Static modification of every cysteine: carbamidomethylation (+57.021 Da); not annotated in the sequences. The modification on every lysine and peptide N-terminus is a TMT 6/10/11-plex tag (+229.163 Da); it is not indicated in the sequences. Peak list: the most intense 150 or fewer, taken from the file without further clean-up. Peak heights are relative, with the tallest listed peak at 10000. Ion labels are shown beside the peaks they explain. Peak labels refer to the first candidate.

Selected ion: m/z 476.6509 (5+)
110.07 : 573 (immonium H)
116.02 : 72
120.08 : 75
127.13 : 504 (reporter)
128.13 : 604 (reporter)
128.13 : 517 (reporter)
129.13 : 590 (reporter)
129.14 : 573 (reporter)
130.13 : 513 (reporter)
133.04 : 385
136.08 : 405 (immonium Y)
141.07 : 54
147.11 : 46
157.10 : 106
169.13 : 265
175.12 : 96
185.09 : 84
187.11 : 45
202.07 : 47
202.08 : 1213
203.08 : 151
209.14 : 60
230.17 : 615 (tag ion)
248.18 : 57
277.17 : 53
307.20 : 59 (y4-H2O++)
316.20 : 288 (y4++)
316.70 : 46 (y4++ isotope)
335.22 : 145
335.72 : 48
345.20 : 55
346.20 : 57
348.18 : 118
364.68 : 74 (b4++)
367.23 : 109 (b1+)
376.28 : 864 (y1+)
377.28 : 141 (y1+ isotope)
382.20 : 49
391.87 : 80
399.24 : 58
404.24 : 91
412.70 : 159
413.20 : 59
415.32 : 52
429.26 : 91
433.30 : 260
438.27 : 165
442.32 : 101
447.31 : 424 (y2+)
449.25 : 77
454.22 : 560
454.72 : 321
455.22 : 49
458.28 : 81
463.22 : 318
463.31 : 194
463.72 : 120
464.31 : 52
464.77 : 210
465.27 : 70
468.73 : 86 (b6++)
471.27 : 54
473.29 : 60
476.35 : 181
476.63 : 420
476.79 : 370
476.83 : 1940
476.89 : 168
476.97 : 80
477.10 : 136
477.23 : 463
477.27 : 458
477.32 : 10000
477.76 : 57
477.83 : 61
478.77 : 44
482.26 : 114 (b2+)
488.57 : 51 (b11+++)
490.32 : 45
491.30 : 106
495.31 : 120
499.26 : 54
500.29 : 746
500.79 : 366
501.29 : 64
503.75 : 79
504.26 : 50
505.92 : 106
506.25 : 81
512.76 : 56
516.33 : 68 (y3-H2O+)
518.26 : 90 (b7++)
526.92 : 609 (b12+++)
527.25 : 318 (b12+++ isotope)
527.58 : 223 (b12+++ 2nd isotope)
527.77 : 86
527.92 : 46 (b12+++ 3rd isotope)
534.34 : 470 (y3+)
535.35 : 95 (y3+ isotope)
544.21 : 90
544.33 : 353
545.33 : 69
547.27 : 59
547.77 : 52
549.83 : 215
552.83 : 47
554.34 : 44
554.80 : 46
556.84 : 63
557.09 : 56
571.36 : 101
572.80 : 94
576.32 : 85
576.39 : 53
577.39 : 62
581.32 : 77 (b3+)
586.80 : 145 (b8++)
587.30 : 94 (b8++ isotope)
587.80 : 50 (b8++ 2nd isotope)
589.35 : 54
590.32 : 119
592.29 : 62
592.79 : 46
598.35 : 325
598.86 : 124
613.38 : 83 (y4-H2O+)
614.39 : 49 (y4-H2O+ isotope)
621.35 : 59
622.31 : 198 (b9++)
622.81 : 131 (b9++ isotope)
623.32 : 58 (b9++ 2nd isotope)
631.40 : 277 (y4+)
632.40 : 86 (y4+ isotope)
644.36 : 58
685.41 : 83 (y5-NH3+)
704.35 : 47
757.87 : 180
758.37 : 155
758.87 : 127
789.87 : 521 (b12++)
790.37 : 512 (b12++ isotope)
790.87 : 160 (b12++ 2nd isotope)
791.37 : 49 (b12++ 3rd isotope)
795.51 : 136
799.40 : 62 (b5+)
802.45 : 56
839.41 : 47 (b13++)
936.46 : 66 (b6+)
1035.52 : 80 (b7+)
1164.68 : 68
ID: HDVM[Oxidation]AHVHAYGDVAPSAK, probability 99%
Chemical formula: C99[13C]8H165N27[15N]2O30S; Monoisotopic mass: 2378.2207 Da; Explained intensity: 31%; Backbone bonds with an ion: 16 of 17; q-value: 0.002; Protein match: Adenylosuccinate lyase (EU348_03110, A0A411DIM8); Protein positions: 77-94; Precursor neutral mass: 2378.218 Da; Order not fixed by the main ion series: Y10-G11

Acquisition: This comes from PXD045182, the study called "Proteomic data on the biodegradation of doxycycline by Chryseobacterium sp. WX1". The sample was taken from Chryseobacterium sp. P567. Sample details: strain: WX1; material: cells; time: 24 h; medium: doxycycline degradation medium. The peptides result from digestion with trypsin. Run on Orbitrap Exploris 480, fragmented with HCD.